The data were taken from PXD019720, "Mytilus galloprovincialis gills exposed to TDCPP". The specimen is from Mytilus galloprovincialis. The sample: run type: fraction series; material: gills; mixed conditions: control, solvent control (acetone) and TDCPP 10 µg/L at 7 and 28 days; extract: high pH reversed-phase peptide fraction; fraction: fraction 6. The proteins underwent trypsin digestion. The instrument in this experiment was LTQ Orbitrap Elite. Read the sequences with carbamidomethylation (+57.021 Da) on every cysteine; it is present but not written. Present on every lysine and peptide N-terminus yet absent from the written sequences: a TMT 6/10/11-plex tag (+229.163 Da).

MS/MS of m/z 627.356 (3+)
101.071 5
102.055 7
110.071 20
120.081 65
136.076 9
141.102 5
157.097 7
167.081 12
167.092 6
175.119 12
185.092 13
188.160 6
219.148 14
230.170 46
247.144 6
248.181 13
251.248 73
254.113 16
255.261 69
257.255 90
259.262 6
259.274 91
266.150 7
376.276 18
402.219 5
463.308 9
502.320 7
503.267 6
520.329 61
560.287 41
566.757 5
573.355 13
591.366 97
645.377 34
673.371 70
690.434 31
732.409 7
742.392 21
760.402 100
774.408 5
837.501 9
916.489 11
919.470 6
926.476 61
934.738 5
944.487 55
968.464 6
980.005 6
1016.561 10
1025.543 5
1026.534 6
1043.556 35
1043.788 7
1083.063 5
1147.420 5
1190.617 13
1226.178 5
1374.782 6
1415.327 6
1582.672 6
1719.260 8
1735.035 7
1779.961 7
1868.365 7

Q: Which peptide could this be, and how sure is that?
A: GDTGISPSVFVAGSK (confidence 0.99)

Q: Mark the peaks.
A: 760.402 b6+, 591.366 y4+, 673.371 b5+, 120.081 Imm-F, 926.476 b8-H2O+, 520.329 y3+, 944.487 b8+, 230.170 cleaved tag, 560.287 b4+, 1043.556 b9+, 645.377 a5+, 690.434 y5+, 742.392 b6-H2O+, 376.276 y1+, 219.148 int. VF-CO, 185.092 int. SP, 573.355 y4-H2O+, 1190.617 b10+, 167.081 int. SP-H2O, 916.489 a8+, 837.501 y6+, 463.308 y2+, 732.409 a6+, 502.320 y3-H2O+, 157.097 int. SP-CO, 247.144 int. VF, 503.267 b3+, 1025.543 b9-H2O+, 402.219 b2+

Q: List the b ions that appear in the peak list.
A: b2, b3, b4, b5, b6, b8, b9 and b10.

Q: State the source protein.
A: Mitochondrial carrier (MGAL_10B090747, A0A8B6CZS1), residues 286 to 300.

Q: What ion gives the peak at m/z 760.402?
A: m/z 760.402 is due to b6+, that is, the first 6 residues (GDTGIS), charge 1+.